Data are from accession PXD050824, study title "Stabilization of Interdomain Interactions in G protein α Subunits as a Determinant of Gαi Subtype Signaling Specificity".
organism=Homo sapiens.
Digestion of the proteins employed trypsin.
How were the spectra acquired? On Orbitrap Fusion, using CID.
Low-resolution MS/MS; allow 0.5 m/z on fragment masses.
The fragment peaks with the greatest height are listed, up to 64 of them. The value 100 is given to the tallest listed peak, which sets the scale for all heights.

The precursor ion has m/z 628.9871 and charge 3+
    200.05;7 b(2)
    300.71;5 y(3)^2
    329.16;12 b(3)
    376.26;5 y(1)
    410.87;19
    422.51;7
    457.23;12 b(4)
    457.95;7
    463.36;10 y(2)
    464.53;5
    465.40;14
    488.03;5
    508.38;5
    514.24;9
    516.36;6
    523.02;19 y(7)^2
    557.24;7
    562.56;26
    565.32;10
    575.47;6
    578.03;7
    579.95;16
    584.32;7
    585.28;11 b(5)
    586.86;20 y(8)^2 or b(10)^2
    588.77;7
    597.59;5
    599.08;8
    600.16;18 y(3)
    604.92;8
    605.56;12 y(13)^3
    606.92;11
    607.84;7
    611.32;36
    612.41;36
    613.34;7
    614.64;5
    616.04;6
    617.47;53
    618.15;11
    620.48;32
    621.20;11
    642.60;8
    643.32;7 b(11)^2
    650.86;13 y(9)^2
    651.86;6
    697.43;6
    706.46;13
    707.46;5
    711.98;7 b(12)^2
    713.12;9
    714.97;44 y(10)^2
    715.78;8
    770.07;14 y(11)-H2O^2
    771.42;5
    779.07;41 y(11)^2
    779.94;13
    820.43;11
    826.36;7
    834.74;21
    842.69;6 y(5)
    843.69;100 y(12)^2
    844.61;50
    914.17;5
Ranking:
* AQEQQQQMAELHSK[+229.1629]	0.99
Modified residues: a TMT 6/10/11-plex tag on K14
Chemical formula: C75[13C]4H130N23[15N]O27S
Calculated monoisotopic mass: 1883.9363 Da
Share of listed intensity explained: 39%
Protein match: Ribosome-binding protein 1 (RRBP1, Q9P2E9)
Protein positions: 908-921
Precursor neutral mass: 1883.939 Da